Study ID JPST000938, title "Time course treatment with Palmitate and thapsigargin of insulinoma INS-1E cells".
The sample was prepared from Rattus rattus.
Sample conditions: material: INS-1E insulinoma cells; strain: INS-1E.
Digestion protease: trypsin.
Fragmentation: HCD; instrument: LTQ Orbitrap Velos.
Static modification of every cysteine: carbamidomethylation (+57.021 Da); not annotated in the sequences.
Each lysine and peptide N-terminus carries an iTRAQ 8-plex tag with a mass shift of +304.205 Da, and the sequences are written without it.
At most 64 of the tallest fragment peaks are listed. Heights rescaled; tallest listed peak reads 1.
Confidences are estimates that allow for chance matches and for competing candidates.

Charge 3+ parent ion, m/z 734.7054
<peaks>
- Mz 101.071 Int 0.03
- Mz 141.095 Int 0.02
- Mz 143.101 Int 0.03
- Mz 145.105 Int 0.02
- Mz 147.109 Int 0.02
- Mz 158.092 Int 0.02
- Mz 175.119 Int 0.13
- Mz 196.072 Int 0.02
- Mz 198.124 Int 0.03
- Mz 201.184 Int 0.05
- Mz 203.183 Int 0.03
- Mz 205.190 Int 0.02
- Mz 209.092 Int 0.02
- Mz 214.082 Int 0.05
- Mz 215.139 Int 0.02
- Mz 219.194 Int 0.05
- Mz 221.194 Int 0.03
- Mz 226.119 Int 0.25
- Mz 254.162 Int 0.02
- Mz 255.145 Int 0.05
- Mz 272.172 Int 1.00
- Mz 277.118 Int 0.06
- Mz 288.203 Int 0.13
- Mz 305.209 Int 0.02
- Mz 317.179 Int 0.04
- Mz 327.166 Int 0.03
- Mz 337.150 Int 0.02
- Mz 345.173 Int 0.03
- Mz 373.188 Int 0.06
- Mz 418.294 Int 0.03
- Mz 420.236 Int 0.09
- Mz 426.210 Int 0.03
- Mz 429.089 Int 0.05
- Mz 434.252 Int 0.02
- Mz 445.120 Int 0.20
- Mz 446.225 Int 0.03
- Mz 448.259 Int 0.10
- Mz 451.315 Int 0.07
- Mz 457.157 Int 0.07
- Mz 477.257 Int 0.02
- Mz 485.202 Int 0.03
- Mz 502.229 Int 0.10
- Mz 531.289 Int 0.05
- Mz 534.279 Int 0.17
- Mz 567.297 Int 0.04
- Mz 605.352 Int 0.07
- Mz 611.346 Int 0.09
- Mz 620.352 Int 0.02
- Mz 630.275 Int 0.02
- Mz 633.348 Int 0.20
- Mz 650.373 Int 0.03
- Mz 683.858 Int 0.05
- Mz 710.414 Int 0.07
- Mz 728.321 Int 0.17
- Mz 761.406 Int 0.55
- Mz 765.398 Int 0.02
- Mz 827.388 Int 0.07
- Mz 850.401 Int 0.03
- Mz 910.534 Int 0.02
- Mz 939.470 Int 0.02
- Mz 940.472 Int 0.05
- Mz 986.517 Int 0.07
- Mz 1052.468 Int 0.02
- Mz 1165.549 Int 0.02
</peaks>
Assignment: DGGVQPQFEIVPEDDPR (prob. 99%)
Monoisotopic mass: 2201.0907 Da
Precursor error: +1.7 ppm
Share of listed intensity explained: 67%
Cleavages seen: 12 of 16
Precursor neutral mass: 2201.094 Da
Peak annotations:
  101.071 Imm-Q
  158.092 y1-NH3+
  175.119 y1+
  198.124 int QP-CO
  226.119 int QP
  254.162 y2-H2O+
  255.145 y2-NH3+
  272.172 y2+
  277.118 int FE
  305.209 cleaved tag
  373.188 int PQF
  420.236 b1+
  457.157 int PEDD
  477.257 b2+
  485.202 y4-NH3+
  502.229 y4+
  534.279 b3+
  605.352 a4+
  633.348 b4+
  728.321 y6+
  761.406 b5+
  827.388 y7+
  940.472 y8+
  986.517 b7+